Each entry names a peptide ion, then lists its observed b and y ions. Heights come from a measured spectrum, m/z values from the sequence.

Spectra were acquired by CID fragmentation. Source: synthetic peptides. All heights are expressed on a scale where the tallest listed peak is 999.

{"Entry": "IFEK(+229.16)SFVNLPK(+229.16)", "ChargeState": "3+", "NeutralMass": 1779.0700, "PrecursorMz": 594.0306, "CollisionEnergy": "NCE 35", "mz_array": [473.328, 654.382, 700.456, 540.818, 799.524, 376.276, 491.284, 586.413, 597.840, 747.460, 946.592, 702.908, 981.561, 237.168, 374.234, 517.316, 695.945, 760.466, 834.492, 1080.629, 400.266, 417.750, 1033.624], "intensity_array": [999, 639, 220, 140, 110, 80, 80, 50, 40, 40, 40, 30, 30, 20, 20, 20, 20, 20, 20, 20, 10, 10, 10], "ion": ["y2", "b9^2", "y4", "b7^2", "y5", "y1", "b6^2", "y3", "b8^2", "b4", "y6", "b10^2", "b6", "y2^2", "b4^2", "y7^2", "y8^2", "y9^2", "b5", "b7", "y5^2", "b5^2", "y7"]}

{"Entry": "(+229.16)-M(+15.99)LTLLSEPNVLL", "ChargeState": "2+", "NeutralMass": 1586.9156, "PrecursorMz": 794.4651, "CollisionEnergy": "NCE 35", "mz_array": [1033.580, 555.350, 817.505, 771.425, 904.538, 684.393, 704.421, 884.509, 1343.744, 591.337, 1244.676], "intensity_array": [999, 656, 542, 371, 228, 200, 143, 57, 57, 29, 29], "ion": ["b7", "y5", "b5", "y7", "b6", "y6", "b4", "y8", "b10", "b3", "b9"]}

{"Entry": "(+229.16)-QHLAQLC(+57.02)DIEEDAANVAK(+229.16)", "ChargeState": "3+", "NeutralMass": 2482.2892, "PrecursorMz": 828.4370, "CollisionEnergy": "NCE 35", "mz_array": [807.467, 1018.999, 447.313, 1054.518, 912.443, 876.925, 969.465, 376.276, 660.424, 841.406, 546.381, 654.850, 719.372, 731.461, 783.893, 1046.568, 598.308, 802.498, 588.309, 917.525, 679.409, 1175.611], "intensity_array": [999, 310, 170, 140, 130, 110, 110, 80, 60, 60, 40, 40, 40, 40, 40, 40, 30, 30, 20, 20, 10, 10], "ion": ["b5", "b16^2", "y2", "b17^2", "b14^2", "b13^2", "b15^2", "y1", "y4", "b12^2", "y3", "b9^2", "b10^2", "y5", "b11^2", "y8", "b8^2", "y6", "y9^2", "y7", "b4", "y9"]}

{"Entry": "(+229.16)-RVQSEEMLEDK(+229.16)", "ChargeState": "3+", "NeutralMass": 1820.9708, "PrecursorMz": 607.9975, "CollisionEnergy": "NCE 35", "mz_array": [723.858, 479.761, 545.282, 376.276, 666.345, 601.824, 491.303, 620.345, 733.429, 415.240, 864.470, 1089.556, 958.516, 993.512, 829.473, 561.781, 700.430, 485.340, 350.719, 386.271, 432.739, 497.260, 1202.640, 243.174, 367.218, 613.398, 307.203, 669.326, 1209.587], "intensity_array": [999, 902, 817, 709, 655, 634, 505, 473, 365, 183, 172, 118, 97, 75, 64, 54, 54, 43, 32, 32, 32, 32, 32, 21, 21, 21, 11, 11, 11], "ion": ["b10^2", "b6^2", "b7^2", "y1", "b9^2", "b8^2", "y2", "y3", "y4", "b5^2", "y5", "b7", "b6", "y6", "b5", "y7^2", "b4", "b2", "b4^2", "b1", "y5^2", "y6^2", "b8", "b2^2", "y4^2", "b3", "b3^2", "y9^2", "y8"]}

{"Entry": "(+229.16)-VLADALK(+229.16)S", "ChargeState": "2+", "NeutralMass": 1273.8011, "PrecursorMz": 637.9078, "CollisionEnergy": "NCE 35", "mz_array": [585.387, 628.387, 647.429, 946.577, 329.239, 833.493, 442.323, 762.456, 463.308, 513.360, 699.424, 812.508, 576.392], "intensity_array": [999, 979, 739, 529, 350, 350, 270, 250, 210, 190, 160, 150, 130], "ion": ["b7^2", "b4", "y4", "y7", "b1", "y6", "b2", "y5", "y2", "b3", "b5", "b6", "y3"]}

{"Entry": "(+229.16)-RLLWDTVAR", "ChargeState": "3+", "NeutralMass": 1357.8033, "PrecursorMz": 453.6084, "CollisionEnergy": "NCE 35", "mz_array": [446.272, 592.853, 561.299, 557.335, 386.271, 507.800, 175.119, 399.763, 747.378, 345.224, 457.276, 499.355, 193.639, 306.723, 246.156, 250.181, 612.439, 173.116, 860.462, 1014.593, 798.519, 430.735, 487.277, 973.547, 374.193, 913.546], "intensity_array": [999, 879, 619, 509, 420, 370, 280, 210, 180, 170, 160, 150, 140, 110, 80, 80, 60, 40, 40, 40, 30, 20, 20, 20, 10, 10], "ion": ["y4", "b8^2", "y5", "b7^2", "b1", "b6^2", "y1", "b4^2", "y6", "y3", "b5^2", "b2", "b1^2", "b3^2", "y2", "b2^2", "b3", "y3^2", "y7", "b6", "b4", "y7^2", "y8^2", "y8", "y6^2", "b5"]}

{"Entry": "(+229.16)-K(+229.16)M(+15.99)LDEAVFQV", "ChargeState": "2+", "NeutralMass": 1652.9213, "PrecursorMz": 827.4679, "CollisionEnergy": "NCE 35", "mz_array": [768.928, 631.365, 704.899, 581.831, 1261.723, 962.575, 1408.791, 546.312, 1162.654, 393.213, 587.428, 692.361, 1091.617, 847.548, 492.282, 734.464], "intensity_array": [999, 989, 919, 470, 240, 130, 130, 120, 80, 70, 40, 40, 40, 20, 10, 10], "ion": ["b9^2", "b7^2", "b8^2", "b6^2", "b7", "b4", "b8", "b5^2", "b6", "y3", "b1", "y6", "b5", "b3", "y4", "b2"]}

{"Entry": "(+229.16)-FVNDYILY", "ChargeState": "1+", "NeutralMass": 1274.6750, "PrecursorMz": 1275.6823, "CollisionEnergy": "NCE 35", "mz_array": [981.524, 1094.608, 705.377, 868.440, 476.307, 590.350, 377.239], "intensity_array": [999, 999, 649, 609, 60, 60, 30], "ion": ["b6", "b7", "b4", "b5", "b2", "b3", "b1"]}

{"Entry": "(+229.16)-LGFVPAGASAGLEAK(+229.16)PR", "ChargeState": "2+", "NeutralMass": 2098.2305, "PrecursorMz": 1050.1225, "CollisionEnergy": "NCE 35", "mz_array": [1453.832, 646.413, 547.344, 700.467, 400.276, 1552.901, 1756.991, 1399.778, 727.420, 1157.652, 1285.743, 999.615, 343.254, 914.540, 878.999, 942.561, 1029.593, 814.502, 829.509, 1070.652, 1356.780, 1828.073, 629.430, 776.954, 871.524, 963.067, 1100.630, 1228.721, 1270.736, 1699.969, 743.465, 1470.815, 1925.126], "intensity_array": [999, 360, 340, 130, 100, 100, 100, 80, 70, 70, 70, 60, 50, 50, 40, 40, 40, 30, 30, 30, 30, 30, 20, 20, 20, 20, 20, 20, 20, 20, 10, 10, 10], "ion": ["y13", "b4", "b3", "y4", "b2", "y14", "y16", "b13", "y13^2", "b11", "y11", "y7", "b1", "b15^2", "y16^2", "b8", "b9", "b6", "y5", "y8", "y12", "b15", "y3", "y14^2", "b7", "b16^2", "b10", "y10", "b12", "y15", "b5", "b14", "b16"]}

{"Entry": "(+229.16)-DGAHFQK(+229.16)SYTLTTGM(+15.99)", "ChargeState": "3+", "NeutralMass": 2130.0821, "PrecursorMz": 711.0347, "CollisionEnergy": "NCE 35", "mz_array": [853.967, 904.491, 746.901, 983.525, 621.853, 797.425, 955.015, 829.924, 610.315, 425.170, 665.369, 893.953, 324.122, 345.197, 473.256, 639.302, 802.365, 443.224, 538.254, 687.860, 223.075, 889.397, 305.661, 757.383, 761.395, 623.831, 885.442, 379.195, 402.219, 1246.655, 865.443, 1374.714], "intensity_array": [999, 697, 500, 500, 416, 416, 260, 166, 146, 135, 135, 114, 104, 104, 83, 83, 73, 62, 62, 62, 52, 52, 42, 42, 42, 31, 31, 21, 21, 21, 10, 10], "ion": ["b11^2", "b12^2", "b9^2", "b14^2", "b7^2", "b10^2", "b13^2", "y12^2", "b4", "y4", "b8^2", "y14^2", "y3", "b1", "b3", "y6", "y7", "b6^2", "y5", "y10^2", "y2", "y8", "b4^2", "b5", "y11^2", "y9^2", "b6", "b5^2", "b2", "y9", "y13^2", "y10"]}

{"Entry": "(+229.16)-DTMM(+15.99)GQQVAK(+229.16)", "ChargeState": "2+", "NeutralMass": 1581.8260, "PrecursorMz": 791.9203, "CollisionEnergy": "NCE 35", "mz_array": [447.313, 345.197, 376.276, 859.520, 546.381, 577.285, 674.440, 1136.528, 1207.565], "intensity_array": [999, 666, 666, 666, 333, 333, 333, 333, 333], "ion": ["y2", "b1", "y1", "y6", "y3", "b3", "y4", "b8", "b9"]}